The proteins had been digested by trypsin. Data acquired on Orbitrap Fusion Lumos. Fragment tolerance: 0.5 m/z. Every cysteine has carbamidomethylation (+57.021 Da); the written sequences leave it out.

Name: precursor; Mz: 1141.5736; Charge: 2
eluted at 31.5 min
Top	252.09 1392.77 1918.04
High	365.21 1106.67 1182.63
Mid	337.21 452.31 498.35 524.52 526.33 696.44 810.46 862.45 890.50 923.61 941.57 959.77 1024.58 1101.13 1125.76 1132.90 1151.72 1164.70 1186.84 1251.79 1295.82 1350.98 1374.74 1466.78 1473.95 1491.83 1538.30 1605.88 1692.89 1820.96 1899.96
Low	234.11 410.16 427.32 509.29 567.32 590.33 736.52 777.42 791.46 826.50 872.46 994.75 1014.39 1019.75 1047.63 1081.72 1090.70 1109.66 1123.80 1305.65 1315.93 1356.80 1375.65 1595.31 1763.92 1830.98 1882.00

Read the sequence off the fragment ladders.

Precursor m/z 1141.5736, charge 2+, neutral mass 2281.133 Da.

y series, read from the C-terminus, starting from water plus a proton (19.018):
y? 452.31: +433.29 = a stretch of undetermined residues
y? 567.32: +115.01 = D
y? 696.44: +129.12 = E
y? 810.46: +114.02 = N
y? 923.61: +113.15 = L/I
y? 1024.58: +100.97 = T
y? 1125.76: +101.18 = T
y? 1182.63: +56.87 = G
y? 1295.82: +113.19 = L/I
y? 1392.77: +96.95 = P
y? 1491.83: +99.06 = V
y? 1605.88: +114.05 = N
y? 1692.89: +87.01 = S
y? 1763.92: +71.03 = A
y? 1820.96: +57.04 = G
y? 1918.04: +97.08 = P
Spacing between the final y ion and MH+: 364.10 = a stretch of undetermined residues

b ladder as read from the N-terminus, with a proton (1.007) as the base:
b? 252.09: +251.08 = possibly H + N (order not shown)
b? 365.21: +113.12 = L/I
b? 590.33: +225.12 = possibly K/Q + P (order not shown)
b? 791.46: +201.13 = possibly N + S (order not shown)
b? 890.50: +99.04 = V
b? 1830.98: +940.48 = a stretch of undetermined residues
(MH+ - H2O) less the final b ion: 433.15 = a stretch of undetermined residues

Putting the steps together: [gap 251.08]LPGASNVPLGTTLNED[gap 433.29]. This is not a full sequence. L = Leu or Ile.

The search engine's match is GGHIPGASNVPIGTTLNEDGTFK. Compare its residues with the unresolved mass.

Gap 251.08 -> GGH (251.102)
Gap 433.29 -> GTFK (433.233)
The whole peptide comes to 2281.134 Da, against 2281.133 measured.

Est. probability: 0.99
Marked peaks:
b3-H2O	234.11
b3	252.09
a4	337.21
b4	365.21
y4	452.31
y5	567.32
b7	590.33
y6	696.44
b9	791.46
y7	810.46
a10	862.45
b10-H2O	872.46
b10	890.50
y8	923.61
y19^2+	959.77
y9	1024.58
y10	1125.76
y11-H2O	1164.70
y11	1182.63
y12	1295.82
y13-H2O	1374.74
y13	1392.77
y14-H2O	1473.95
y14	1491.83
y15	1605.88
y16	1692.89
y17	1763.92
y18	1820.96
b19	1830.98
y19-H2O	1899.96
y19	1918.04